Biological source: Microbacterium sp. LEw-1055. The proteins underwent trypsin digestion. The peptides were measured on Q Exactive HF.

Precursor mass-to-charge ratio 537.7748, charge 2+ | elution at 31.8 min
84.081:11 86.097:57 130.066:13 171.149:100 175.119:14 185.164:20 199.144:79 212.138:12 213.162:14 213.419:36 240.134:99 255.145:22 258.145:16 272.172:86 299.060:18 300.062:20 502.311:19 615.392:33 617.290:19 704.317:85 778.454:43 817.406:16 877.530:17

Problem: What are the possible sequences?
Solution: {"GTVLSSEEPR": "99%"}

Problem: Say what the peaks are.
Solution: 86.097: imm L/I, 175.119: y1, 185.164: int. VL-CO, 213.162: int. VL, 240.134: b3-H2O, 255.145: y2-NH3, 258.145: b3, 272.172: y2, 617.290: y5, 704.317: y6, 817.406: y7
Another precursor seems to contribute: VVVYIAQKR (2+, m/z 538.34): 199.144: b2, 502.311: y4, 615.392: y5, 778.454: y6, 877.530: y7